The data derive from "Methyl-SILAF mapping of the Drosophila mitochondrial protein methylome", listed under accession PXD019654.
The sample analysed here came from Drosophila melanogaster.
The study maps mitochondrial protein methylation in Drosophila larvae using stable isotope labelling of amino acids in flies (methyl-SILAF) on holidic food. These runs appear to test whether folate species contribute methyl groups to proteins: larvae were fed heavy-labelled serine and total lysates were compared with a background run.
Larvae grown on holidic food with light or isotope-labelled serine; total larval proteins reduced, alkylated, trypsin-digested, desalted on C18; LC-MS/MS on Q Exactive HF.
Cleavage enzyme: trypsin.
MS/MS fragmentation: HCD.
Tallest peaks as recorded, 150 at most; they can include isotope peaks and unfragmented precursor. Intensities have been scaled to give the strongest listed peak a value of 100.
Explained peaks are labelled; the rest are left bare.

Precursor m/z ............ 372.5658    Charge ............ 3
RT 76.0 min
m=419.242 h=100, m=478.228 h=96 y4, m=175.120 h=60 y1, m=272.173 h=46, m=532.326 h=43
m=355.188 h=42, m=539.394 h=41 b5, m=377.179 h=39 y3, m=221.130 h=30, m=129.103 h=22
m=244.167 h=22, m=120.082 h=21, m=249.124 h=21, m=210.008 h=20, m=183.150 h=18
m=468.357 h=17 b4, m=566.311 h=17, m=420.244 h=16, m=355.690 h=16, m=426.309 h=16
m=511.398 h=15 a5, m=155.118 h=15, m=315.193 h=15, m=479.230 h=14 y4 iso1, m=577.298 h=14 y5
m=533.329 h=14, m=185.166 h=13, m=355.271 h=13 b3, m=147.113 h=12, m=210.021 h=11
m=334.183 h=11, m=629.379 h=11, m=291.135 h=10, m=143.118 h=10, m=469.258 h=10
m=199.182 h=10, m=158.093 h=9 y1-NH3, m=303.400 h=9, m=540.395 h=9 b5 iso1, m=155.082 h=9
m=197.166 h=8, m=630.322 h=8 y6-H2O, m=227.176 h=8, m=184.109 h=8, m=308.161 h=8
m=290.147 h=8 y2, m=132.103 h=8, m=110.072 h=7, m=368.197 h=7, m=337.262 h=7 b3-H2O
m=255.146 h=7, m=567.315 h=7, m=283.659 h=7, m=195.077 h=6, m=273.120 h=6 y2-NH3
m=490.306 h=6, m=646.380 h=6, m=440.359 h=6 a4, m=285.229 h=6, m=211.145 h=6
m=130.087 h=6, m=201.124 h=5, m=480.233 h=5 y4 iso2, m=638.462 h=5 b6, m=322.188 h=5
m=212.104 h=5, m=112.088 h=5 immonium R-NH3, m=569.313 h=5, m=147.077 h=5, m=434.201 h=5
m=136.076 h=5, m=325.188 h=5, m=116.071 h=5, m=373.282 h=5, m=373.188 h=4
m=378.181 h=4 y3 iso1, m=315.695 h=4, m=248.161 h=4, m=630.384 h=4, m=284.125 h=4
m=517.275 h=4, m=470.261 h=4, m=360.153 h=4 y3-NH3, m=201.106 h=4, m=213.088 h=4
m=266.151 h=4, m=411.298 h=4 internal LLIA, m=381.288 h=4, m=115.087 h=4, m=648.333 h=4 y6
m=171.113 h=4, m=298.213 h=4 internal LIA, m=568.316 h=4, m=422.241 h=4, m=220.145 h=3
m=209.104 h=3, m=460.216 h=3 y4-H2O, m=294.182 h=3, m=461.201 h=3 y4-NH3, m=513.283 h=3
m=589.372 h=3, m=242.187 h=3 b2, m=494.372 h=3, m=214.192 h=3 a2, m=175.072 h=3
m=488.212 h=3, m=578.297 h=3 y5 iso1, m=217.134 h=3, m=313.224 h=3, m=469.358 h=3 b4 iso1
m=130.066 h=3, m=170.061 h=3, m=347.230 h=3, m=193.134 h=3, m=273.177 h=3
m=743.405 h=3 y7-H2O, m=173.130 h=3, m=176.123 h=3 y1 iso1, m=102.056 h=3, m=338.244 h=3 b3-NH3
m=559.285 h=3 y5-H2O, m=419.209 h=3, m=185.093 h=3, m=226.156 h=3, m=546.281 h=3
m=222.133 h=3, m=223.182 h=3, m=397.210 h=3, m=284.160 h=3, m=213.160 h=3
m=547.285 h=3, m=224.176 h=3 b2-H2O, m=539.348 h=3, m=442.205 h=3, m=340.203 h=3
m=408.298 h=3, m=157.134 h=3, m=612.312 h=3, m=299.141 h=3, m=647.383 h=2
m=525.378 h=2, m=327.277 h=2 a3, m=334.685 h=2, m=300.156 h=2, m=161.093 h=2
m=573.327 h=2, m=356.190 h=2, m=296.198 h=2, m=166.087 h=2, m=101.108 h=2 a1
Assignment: KLLIAVTSDR
Assignment confidence: confident
Chemical formula: C49H90N14O15; Precursor mass error: +4.1 ppm; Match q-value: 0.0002; Taxon: Drosophila melanogaster; Observed mass: 1114.676 Da; Order taken from the database: K1-L2